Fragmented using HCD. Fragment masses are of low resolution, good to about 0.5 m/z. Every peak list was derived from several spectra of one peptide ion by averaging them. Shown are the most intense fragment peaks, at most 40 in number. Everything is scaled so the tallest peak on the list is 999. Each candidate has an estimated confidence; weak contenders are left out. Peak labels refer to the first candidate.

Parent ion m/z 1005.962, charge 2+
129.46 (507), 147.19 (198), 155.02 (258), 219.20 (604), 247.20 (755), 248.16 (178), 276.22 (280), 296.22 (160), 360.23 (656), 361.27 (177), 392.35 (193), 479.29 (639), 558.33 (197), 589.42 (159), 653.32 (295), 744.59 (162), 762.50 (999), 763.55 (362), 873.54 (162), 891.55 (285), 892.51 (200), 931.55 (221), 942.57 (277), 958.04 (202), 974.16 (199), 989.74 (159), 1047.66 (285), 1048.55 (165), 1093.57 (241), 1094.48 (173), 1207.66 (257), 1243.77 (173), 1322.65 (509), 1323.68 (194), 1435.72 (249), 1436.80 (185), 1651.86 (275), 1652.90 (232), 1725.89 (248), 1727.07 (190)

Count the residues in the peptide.
A total of 19 residues.

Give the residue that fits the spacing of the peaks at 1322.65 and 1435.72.
Subtraction gives 113.07, which matches the residue mass of leucine or isoleucine (L/I) (113.08).

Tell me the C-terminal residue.
It is lysine (K).

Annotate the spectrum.
- 147.19: y1 +K
- 392.35: y4 +SGT
- 479.29: y5 +S
- 762.50: y8 +PSV
- 891.55: y9 +E
- 1093.57: y11 +SD
- 1207.66: y12 +N
- 1322.65: y13 +D
- 1435.72: y14 +L
- 1651.86: y16 +SE
- 247.20: b2 +M[+15.9949]V
- 360.23: b3 +L
- 873.54: y9-H2O
- 558.33: b5-H2O
- 219.20: a2
- 361.27: b3 isotope
- 763.55: y8 isotope
- 892.51: y9 isotope
- 1094.48: y11 isotope
- 1323.68: y13 isotope
- 1436.80: y14 isotope
- 1652.90: y16 isotope

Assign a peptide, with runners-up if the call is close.
  M[+15.9949]VLSELDNSDEPSVSSGTK - 99%

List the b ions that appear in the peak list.
b2 and b3.

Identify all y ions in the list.
y1, y4, y5, y8, y9, y11, y12, y13, y14 and y16.

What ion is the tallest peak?
You are looking at y8 at m/z 762.50, which corresponds to the last 8 residues (PSVSSGTK), charge 1+.

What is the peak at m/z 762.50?
m/z 762.50: y8, the last 8 residues (PSVSSGTK), charge 1+.